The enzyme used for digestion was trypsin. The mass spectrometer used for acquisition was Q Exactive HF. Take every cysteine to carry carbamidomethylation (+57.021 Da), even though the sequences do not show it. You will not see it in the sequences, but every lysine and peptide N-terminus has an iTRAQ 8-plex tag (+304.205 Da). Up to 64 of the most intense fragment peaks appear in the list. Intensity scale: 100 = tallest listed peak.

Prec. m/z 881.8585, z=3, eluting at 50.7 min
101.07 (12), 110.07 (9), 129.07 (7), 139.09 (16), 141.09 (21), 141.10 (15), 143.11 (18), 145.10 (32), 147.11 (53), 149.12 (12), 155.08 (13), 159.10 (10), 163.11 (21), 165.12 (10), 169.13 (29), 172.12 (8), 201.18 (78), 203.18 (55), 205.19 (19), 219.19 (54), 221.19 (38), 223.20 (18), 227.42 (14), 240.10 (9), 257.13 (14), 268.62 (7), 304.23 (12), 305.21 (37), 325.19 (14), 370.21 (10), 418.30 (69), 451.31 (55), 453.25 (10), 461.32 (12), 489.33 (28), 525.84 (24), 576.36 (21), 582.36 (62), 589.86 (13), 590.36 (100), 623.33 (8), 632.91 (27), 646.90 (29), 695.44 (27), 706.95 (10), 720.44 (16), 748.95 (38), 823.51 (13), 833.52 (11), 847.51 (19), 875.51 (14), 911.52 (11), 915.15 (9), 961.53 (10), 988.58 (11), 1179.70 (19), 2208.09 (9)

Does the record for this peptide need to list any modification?
The answer is no.

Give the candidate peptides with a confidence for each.
  IAKEEIFGPVQQIMK (99%)

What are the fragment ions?
101.07 = imm. Q, 305.21 = intact tag, 325.19 = PVQ internal, 418.30 = b1, 451.31 = y1, 461.32 = b3²⁺, 489.33 = b2, 525.84 = b4²⁺, 582.36 = y2, 590.36 = b5²⁺, 646.90 = b6²⁺, 695.44 = y3, 720.44 = b7²⁺, 748.95 = b8²⁺, 823.51 = y4, 1179.70 = b5

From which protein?
aldehyde dehydrogenase (NAD(+)) (A0A8C2P6H3), residues 396 to 410; the same sequence is also encoded elsewhere (other genes: 9).

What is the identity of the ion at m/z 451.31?
The m/z 451.31 peak is y1, meaning the last residue (K), charge 1+.

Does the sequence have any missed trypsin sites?
1 skipped, after K3.

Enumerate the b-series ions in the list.
b1, b2, b3, b4, b5, b6, b7 and b8.